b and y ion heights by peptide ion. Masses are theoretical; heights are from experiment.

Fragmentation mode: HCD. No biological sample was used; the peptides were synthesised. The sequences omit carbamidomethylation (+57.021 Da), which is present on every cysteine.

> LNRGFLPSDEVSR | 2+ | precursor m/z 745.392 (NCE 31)
(490.2620 | 1000) y4; (701.4093 | 333) b6;
(789.3737 | 667) y7; (1000.5211 | 667) b9;
(1106.5476 | 333) y10

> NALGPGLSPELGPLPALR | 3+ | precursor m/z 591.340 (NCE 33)
(175.1190 | 164) y1; (186.0873 | 213) b2;
(228.6501 | 59) y4 2+; (285.1921 | 17) y5 2+;
(288.2030 | 56) y2; (299.1714 | 212) b3;
(333.7185 | 116) y6 2+; (356.1928 | 60) b4;
(359.2401 | 31) y3; (362.2292 | 19) y7 2+;
(456.2929 | 980) y4; (510.2671 | 33) b6;
(531.8190 | 118) y10 2+; (569.3770 | 114) y5;
(575.3350 | 16) y11 2+; (623.3511 | 70) b7;
(666.4297 | 885) y6; (708.9141 | 44) y14 2+;
(710.3832 | 101) b8; (723.4512 | 1000) y7;
(836.5353 | 367) y8; (936.4785 | 107) b10;
(965.5778 | 89) y9; (1062.6306 | 388) y10;
(1106.5841 | 20) b12; (1149.6626 | 133) y11;
(1262.7467 | 15) y12; (1319.7682 | 14) y13

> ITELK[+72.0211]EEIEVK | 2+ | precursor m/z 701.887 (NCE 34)
(147.1128 | 657) y1; (215.1390 | 702) b2;
(246.1812 | 418) y2; (344.1816 | 261) b3;
(375.2238 | 199) y3; (488.3079 | 270) y4;
(617.3505 | 290) y5; (628.8347 | 145) b10 2+;
(746.3931 | 843) y6; (946.5092 | 1000) y7;
(1059.5933 | 467) y8; (1188.6359 | 449) y9;
(1289.6835 | 298) y10